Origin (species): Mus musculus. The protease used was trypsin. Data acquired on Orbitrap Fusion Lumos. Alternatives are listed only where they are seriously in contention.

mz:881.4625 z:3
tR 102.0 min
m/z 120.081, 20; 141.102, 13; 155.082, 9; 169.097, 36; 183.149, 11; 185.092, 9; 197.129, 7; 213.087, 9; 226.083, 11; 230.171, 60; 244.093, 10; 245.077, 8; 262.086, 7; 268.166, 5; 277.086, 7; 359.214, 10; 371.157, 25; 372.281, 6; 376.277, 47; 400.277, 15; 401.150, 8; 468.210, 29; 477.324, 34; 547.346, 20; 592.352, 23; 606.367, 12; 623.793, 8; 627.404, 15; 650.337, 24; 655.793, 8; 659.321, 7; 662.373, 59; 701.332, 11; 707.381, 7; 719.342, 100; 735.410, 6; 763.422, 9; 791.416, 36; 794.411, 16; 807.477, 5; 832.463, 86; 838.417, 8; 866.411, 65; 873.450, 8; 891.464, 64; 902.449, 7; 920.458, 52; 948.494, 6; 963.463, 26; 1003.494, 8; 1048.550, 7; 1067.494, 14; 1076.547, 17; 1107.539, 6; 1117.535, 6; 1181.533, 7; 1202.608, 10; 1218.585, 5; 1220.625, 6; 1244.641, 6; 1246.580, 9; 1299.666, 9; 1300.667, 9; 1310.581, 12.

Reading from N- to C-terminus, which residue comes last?
Lysine, written K.

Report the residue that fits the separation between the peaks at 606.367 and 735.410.
The spacing comes out at 129.043. That corresponds to glutamate (E), residue mass 129.043.

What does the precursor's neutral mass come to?
Using (m/z − 1.00728) × 3, the mass is 2641.366 Da.

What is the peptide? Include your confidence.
{"(+229.16)-ESGTDFPIPAVPPGTDPETEK(+229.16)": "98%"}

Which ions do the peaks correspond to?
120.081 = imm. F, 230.171 = intact tag, 268.166 = internal PAV, 359.214 = b1, 371.157 = internal PGTD, 376.277 = y1, 468.210 = internal PPGTD, 606.367 = y3, 650.337 = y10^2+, 701.332 = b5-H2O, 719.342 = b5, 735.410 = y4, 832.463 = y5, 838.417 = a6, 866.411 = b6, 963.463 = b7, 1048.550 = a8, 1076.547 = b8, 1202.608 = y9, 1244.641 = b10, 1299.666 = y10, 1300.667 = y10 13C
Probably co-isolated: (+229.16)-GLFDEEM(+15.99)NEILTDPSDDTK(+229.16), charge 3, m/z 881.77; its peaks: 400.277 = b2, 477.324 = y2, 547.346 = b3, 592.352 = y3, 662.373 = b4, 707.381 = y4, 791.416 = b5, 794.411 = y5, 891.464 = y6, 920.458 = b6, 1067.494 = b7, 1107.539 = y8, 1181.533 = b8, 1220.625 = y9, 1310.581 = b9